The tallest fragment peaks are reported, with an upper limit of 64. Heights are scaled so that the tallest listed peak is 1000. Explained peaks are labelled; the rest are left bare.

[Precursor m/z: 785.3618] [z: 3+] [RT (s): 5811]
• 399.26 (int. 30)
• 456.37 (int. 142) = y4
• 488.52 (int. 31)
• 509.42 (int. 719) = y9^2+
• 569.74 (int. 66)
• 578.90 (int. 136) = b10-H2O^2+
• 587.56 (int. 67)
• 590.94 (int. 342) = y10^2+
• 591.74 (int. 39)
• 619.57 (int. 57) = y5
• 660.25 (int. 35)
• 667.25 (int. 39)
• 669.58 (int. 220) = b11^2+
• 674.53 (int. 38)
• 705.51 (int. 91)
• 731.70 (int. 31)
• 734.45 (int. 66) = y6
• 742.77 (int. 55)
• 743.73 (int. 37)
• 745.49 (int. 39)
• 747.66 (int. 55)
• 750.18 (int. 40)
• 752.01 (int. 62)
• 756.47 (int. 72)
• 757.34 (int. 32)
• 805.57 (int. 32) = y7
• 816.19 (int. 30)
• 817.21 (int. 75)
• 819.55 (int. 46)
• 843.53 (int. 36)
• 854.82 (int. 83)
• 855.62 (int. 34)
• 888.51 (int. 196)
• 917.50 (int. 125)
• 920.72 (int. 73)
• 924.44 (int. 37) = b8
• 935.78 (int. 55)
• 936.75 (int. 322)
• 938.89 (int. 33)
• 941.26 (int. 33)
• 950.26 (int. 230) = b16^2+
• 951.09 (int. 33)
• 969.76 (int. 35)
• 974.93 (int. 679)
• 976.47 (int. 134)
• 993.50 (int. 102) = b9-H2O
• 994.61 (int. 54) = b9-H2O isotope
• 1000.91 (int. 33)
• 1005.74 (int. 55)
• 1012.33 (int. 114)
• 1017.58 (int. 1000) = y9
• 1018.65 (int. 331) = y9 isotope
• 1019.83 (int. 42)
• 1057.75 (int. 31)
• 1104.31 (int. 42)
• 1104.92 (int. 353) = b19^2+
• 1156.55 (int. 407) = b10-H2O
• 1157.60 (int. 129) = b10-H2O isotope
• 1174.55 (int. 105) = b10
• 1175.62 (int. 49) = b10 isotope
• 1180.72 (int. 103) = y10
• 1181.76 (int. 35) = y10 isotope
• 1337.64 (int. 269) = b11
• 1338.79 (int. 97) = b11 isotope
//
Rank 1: [Carbamidomethyl]-IATDESYSSYYPDADYPLVK (35%) or IATD[Carbamidomethyl]ESYSSYYPDADYPLVK (20%) or IATDE[Carbamidomethyl]SYSSYYPDADYPLVK (15%)
The doubt is over which residue is modified.
Neutral mass: 2353.064 Da

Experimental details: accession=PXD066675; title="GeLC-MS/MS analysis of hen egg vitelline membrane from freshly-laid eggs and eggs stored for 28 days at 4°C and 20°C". The sample derives from Gallus gallus. The study asks how the proteome of the hen egg vitelline membrane changes during 28 days of egg storage at 4 °C and at 20 °C. Membranes from freshly laid eggs and from stored eggs were pooled (six pools of four eggs per condition) and analysed by label-free GeLC-MS/MS in technical triplicate. Protease: trypsin. MS used: LTQ Orbitrap Velos. MS2 resolution: low (0.5 m/z tolerance).